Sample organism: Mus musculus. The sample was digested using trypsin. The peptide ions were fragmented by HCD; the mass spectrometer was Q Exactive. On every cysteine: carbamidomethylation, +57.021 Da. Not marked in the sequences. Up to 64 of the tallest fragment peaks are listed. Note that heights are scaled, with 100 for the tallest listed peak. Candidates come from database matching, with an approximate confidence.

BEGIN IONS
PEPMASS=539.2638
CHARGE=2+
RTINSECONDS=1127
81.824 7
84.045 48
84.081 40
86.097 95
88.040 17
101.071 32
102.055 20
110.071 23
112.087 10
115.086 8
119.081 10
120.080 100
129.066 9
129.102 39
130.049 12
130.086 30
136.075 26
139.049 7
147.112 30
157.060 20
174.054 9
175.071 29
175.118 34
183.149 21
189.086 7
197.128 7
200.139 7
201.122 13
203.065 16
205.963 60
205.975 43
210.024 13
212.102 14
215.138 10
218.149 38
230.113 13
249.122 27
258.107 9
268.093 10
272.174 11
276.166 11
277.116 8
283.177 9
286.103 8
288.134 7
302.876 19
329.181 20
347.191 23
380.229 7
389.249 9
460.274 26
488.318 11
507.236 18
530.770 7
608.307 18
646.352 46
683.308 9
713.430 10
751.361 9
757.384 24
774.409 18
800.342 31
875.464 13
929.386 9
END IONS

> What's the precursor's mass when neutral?
Applying (m/z − 1.00728) × 2 yields 1076.513 Da.

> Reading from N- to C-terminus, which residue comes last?
Residue: lysine (K).

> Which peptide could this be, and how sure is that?
DSTQWLEAK
Posterior probability: 0.99

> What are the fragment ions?
- imm. E-H2O, 84.05
- imm. K-NH3, 84.08
- imm. L/I, 86.10
- a1, 88.04
- imm. Q, 101.07
- imm. E, 102.06
- y1-H2O, 129.10
- y1-NH3, 130.09
- y1, 147.11
- a2, 175.07
- y2-H2O, 200.14
- y2-NH3, 201.12
- b2, 203.07
- y2, 218.15
- b3-H2O, 286.10
- y3-H2O, 329.18
- y3, 347.19
- y4, 460.27
- y5, 646.35
- y6-NH3, 757.38
- y6, 774.41
- y7, 875.46

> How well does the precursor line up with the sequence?
The calculated m/z is 539.2642, so the error is -0.7 ppm.